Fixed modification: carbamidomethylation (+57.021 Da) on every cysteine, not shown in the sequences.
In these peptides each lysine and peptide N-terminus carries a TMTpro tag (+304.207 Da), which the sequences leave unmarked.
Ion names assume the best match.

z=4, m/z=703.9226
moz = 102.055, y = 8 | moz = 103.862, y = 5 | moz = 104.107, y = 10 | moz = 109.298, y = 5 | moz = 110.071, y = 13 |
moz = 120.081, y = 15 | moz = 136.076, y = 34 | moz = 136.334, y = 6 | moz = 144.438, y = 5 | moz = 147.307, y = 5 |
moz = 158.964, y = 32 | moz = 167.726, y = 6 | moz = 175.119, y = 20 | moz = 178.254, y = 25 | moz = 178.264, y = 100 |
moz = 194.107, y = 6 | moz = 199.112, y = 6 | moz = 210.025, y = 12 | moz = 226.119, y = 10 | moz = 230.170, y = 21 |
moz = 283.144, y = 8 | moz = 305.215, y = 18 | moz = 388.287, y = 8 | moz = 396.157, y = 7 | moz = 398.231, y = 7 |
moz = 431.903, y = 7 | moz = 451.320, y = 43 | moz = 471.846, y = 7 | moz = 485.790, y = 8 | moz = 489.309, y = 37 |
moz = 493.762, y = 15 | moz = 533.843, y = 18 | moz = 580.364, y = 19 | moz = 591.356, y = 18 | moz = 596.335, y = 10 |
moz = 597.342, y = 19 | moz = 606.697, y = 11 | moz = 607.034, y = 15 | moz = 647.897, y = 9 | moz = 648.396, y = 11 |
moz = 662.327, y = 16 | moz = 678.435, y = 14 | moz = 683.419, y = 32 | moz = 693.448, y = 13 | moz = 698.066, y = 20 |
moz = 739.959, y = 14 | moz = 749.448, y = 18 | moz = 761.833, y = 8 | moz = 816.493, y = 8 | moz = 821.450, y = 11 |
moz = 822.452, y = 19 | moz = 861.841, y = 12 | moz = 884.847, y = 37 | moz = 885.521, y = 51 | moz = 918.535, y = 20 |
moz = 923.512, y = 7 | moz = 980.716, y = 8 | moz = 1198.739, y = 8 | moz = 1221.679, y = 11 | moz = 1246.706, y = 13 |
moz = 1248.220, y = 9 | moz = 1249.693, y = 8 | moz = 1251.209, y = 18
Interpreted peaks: {"y1+ +R": 175.119, "y5++": 489.309, "y7+ +ED": 1221.679, "y11++": 816.493, "b4++": 533.843, "b5++ +D": 591.356, "b6++ +L": 647.897, "b7++ +A": 683.419, "b8++ +L": 739.959, "b11++ +LED": 918.535, "immonium E": 102.055, "tag ion": 305.215, "b6++ M+1": 648.396}
Best match: TKLDDLALLEDLEKQR
Assignment confidence: 0.99
PTMs: only the fixed ones
Calculated mass: 2811.6527 Da
Explained intensity: 22%
Backbone bonds with an ion: 8 of 15

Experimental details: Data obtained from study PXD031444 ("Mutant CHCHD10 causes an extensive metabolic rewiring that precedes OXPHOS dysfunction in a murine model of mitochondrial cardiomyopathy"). Origin (species): Mus musculus. Sample details: material: heart. Peptides were produced with trypsin as the protease. Spectra from Orbitrap Fusion Lumos, fragmentation method HCD.